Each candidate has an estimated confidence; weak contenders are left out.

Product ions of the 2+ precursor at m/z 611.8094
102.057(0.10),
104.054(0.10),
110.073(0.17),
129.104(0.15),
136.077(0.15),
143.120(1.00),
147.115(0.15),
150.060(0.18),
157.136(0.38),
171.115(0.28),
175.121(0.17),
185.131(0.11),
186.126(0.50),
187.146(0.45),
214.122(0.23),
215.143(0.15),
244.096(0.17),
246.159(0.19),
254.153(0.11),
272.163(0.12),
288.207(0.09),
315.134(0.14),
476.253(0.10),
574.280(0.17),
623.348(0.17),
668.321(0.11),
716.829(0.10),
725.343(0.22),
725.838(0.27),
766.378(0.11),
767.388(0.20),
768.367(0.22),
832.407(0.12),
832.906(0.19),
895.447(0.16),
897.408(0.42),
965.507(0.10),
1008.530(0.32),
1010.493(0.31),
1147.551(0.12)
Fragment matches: 147.12 = y1, 623.35 = y5, 965.51 = y8, 129.10 = y1-H2O, 136.08 = imm(Y)
Rank 1: AGEDNLAELYK
Estimated probability: 0.65
Measured neutral mass: 1221.604 Da

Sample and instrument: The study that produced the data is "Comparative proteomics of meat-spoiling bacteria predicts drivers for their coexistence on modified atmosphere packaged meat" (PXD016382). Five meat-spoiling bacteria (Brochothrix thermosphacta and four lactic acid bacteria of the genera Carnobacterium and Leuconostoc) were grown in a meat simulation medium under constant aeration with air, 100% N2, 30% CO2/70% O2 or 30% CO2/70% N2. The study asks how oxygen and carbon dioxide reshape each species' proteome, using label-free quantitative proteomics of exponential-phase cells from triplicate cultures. Experimental condition: material: bacterial cells; medium: meat simulation medium; time: exponential growth phase. Protein cleavage by trypsin. Instrument used: Q Exactive HF-X. Fragmentation used: HCD.